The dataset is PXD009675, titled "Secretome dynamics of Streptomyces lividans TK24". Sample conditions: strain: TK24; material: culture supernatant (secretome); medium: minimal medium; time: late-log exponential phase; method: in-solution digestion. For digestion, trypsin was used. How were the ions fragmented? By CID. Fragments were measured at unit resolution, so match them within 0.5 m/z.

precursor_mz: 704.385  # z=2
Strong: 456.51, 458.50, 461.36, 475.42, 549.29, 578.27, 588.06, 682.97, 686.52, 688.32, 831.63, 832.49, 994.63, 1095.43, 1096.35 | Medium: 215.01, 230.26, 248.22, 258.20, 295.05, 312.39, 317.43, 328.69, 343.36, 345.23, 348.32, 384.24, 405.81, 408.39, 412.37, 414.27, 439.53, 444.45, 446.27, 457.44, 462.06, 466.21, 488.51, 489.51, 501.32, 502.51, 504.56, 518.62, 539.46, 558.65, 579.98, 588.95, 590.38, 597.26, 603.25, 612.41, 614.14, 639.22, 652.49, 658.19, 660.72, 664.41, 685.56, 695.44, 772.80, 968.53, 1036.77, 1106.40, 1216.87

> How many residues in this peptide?
Number of residues: 12.

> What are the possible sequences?
AIQTYSNKEVVR
Probability correct: 98%

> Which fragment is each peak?
* 414.27 = b4
* 502.51 = y4
* 612.41 = y5-H2O or y10++
* 664.41 = b6
* 695.44 = precursor-H2O++
* 831.63 = y7
* 832.49 = y7 M+1
* 994.63 = y8
* 1095.43 = y9

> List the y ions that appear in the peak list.
y4, y7, y8 and y9.

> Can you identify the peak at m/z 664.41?
Peak at m/z 664.41, assigned b6: the first 6 residues (AIQTYS), charge 1+.